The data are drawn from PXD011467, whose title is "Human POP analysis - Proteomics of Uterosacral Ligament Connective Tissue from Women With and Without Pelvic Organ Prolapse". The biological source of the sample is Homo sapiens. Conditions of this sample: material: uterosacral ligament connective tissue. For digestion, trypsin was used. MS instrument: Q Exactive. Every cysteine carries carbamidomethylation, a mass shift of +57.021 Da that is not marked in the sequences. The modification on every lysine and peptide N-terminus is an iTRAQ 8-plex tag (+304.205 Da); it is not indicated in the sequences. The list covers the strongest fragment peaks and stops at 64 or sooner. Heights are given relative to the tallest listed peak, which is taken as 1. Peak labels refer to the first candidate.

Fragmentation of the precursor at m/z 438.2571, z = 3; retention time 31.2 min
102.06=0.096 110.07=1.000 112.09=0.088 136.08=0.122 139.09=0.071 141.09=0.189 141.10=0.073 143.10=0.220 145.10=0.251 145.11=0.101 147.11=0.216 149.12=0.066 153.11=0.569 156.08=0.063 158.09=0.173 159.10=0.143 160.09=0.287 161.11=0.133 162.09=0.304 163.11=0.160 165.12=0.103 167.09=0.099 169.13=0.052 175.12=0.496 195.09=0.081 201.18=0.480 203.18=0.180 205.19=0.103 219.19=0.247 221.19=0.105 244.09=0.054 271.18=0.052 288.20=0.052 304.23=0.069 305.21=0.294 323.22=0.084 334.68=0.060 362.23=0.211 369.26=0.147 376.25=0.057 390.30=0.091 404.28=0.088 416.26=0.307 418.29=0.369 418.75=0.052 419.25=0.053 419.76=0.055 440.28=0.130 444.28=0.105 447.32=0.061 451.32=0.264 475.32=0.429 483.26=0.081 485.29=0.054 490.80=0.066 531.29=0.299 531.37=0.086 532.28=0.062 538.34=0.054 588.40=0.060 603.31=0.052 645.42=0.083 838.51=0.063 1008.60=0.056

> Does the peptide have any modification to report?
The answer is no.

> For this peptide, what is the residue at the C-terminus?
Arginine [R].

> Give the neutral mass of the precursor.
Using (m/z − 1.00728) × 3, the mass is 1311.749 Da.

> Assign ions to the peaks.
- 175.12: y_1
- 531.29: y_5
- 334.68: y_6 2+
- 418.29: b_1
- 645.42: b_3
- 440.28: b_5 2+
- 490.80: b_6 2+
- 158.09: y_1-NH3
- 390.30: a_1
- 110.07: imm(H)
- 112.09: imm(R-NH3)

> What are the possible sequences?
IQVHPTASR (0.95)

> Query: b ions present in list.
b1, b3, b5 and b6.

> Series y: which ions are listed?
y1, y5 and y6.